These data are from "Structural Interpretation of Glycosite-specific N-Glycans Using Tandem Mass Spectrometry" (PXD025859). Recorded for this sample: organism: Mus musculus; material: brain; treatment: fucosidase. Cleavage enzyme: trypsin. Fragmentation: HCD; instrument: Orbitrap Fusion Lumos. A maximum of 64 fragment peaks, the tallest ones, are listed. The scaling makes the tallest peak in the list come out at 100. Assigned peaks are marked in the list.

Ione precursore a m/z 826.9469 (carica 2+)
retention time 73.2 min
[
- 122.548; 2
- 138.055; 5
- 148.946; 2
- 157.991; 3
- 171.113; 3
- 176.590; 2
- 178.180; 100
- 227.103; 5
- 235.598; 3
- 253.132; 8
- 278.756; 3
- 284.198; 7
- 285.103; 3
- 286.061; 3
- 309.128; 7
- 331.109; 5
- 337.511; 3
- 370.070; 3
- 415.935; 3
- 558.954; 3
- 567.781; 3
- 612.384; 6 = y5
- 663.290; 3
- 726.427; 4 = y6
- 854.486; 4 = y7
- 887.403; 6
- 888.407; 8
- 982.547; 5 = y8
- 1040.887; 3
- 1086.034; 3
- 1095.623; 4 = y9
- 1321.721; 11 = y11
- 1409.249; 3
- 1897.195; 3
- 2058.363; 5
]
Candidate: MSLPELQQNPLVQR [high]
Mods: none; Molecular formula: C71H121N21O22S; Calculated monoisotopic mass: 1651.8716 Da; Precursor mass error: +4.6 ppm; Share of listed intensity explained: 14%; Stretches of unproven order: M1-L3, P4-E5, P10-R14